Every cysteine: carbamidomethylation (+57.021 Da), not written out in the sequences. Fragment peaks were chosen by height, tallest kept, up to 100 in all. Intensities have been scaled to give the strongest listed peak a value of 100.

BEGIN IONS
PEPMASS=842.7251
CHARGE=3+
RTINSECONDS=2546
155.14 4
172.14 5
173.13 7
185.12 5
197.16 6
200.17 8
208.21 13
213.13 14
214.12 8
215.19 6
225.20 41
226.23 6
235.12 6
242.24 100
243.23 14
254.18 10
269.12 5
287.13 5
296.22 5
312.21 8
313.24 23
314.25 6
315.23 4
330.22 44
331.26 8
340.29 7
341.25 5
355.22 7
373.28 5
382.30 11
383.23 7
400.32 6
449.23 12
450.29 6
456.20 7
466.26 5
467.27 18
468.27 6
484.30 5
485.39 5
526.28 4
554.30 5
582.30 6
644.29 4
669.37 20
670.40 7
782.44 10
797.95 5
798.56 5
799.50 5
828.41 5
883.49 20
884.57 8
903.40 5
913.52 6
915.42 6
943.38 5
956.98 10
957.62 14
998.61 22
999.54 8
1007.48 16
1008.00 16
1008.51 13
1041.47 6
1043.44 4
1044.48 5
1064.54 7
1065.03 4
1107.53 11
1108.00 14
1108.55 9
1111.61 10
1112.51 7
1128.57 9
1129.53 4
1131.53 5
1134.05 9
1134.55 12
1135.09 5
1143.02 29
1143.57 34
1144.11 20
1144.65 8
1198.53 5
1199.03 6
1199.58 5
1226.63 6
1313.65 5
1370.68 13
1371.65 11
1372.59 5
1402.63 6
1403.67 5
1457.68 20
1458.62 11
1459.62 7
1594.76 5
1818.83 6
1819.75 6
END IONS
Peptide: LQASLTSGSSHSGSDLDTLSDHPDV
Conf.: 0.99
PTMs: none | Chemical formula: C103H164N30O44 | Calculated mass: 2525.1518 Da | Error: +0.7 ppm | Backbone bonds with an ion: 19 of 24 | Taxon: Mus musculus | Neutral mass: 2525.153 Da | Order not fixed by the main ion series: L1-Q2, G8-S10, P23-V25
What each peak is:
m/z 225.20: b_2-NH3
m/z 242.24: b_2
m/z 296.22: b_3-NH3
m/z 312.21: y_3-H2O
m/z 313.24: b_3
m/z 330.22: y_3
m/z 382.30: b_4-H2O
m/z 400.32: b_4
m/z 449.23: y_4-H2O
m/z 467.27: y_4
m/z 468.27: y_4 isotope
m/z 582.30: y_5
m/z 669.37: y_6
m/z 670.40: y_6 isotope
m/z 782.44: y_7
m/z 797.95: y_15++
m/z 828.41: b_9-NH3
m/z 883.49: y_8
m/z 884.57: y_8 isotope
m/z 913.52: y_18++
m/z 915.42: b_10-NH3
m/z 956.98: y_19++
m/z 998.61: y_9
m/z 999.54: y_9 isotope
m/z 1007.48: y_20++
m/z 1107.53: y_22++
m/z 1111.61: y_10
m/z 1112.51: y_10 isotope
m/z 1134.05: y_23-H2O++
m/z 1143.02: y_23++
m/z 1226.63: y_11
m/z 1313.65: y_12
m/z 1370.68: y_13
m/z 1371.65: y_13 isotope
m/z 1457.68: y_14
m/z 1458.62: y_14 isotope
m/z 1594.76: y_15

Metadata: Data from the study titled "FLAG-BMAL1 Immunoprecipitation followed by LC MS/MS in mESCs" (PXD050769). The sample analysed here came from Mus musculus. Sample conditions: strain: embryonic stem cells; material: nuclear extract; genotype: FLAG-BMAL1 expressing; treatment: anti-FLAG immunoprecipitation; extract: anti-FLAG pull-down, on-bead tryptic digest. The digestion used trypsin. How were the spectra acquired? On LTQ Orbitrap, using HCD. Fragment m/z values are accurate only to about 0.5.